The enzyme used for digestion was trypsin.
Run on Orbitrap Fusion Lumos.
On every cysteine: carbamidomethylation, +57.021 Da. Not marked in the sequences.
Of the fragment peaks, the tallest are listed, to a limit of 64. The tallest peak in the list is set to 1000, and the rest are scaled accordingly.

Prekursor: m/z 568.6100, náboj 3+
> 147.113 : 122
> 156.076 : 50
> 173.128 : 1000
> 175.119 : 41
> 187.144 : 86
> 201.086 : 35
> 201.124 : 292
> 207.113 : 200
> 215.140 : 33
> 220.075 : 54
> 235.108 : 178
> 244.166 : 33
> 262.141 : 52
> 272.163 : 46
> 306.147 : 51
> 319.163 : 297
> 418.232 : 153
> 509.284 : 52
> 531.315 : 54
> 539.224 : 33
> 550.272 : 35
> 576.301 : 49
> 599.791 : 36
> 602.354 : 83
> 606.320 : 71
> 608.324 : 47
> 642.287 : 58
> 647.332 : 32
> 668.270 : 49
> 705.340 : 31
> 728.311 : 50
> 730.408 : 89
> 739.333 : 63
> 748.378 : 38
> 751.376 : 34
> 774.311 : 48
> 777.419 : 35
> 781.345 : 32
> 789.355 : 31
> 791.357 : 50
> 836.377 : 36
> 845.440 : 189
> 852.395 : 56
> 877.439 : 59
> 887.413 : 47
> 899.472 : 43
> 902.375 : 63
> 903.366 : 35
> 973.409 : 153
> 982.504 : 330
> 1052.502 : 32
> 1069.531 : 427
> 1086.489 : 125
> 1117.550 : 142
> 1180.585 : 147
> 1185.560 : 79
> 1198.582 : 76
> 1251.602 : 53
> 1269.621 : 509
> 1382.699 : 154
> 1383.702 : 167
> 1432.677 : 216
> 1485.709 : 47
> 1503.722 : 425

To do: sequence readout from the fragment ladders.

The precursor sits at m/z 568.6100 with charge 3+, so the neutral mass is 1702.808 Da.

With water plus a proton (19.018) as the starting point, the y ladder from the C-terminus reads:
y1 147.113: +128.095 = K
y2 262.141: +115.028 = D
y3 319.163: +57.022 = G
y4 418.232: +99.069 = V
y5 531.315: +113.083 = L/I
y6 602.354: +71.039 = A
y7 730.408: +128.054 = Q
y8 845.440: +115.032 = D
y9 982.504: +137.064 = H
y10 1069.531: +87.027 = S
y11 1198.582: +129.051 = E
y12 1269.621: +71.039 = A
y13 1432.677: +163.056 = Y
y14 1503.722: +71.045 = A
Last y ion to whole peptide (MH+): 200.09 = a mass that would fit A + E

b ladder from the N-terminus, baseline proton = 1.007:
b2 201.124: +200.117 = a mass that would fit L/I + S, or T + V
b3 272.163: +71.039 = A

Result: {200.117}AYAESHDQALVGDK, incomplete where a mass is shown. Read L as L or I.

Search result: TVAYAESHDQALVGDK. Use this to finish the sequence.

- TV: calculated 200.116, observed 200.117
The whole peptide comes to 1702.816 Da, against 1702.808 measured.

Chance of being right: 0.90
Fragment annotation:
147.113 y(1)
173.128 a(2)
201.086 AE internal
201.124 b(2)
207.113 AY-CO internal
235.108 AY internal
244.166 a(3)
262.141 y(2)
272.163 b(3)
306.147 AYA internal
319.163 y(3)
418.232 y(4)
531.315 y(5)
599.791 y(11)++
602.354 y(6)
730.408 y(7)
845.440 y(8)
982.504 y(9)
1052.502 y(10)-NH3
1069.531 y(10)
1198.582 y(11)
1251.602 y(12)-H2O
1269.621 y(12)
1432.677 y(13)
1485.709 y(14)-H2O
1503.722 y(14)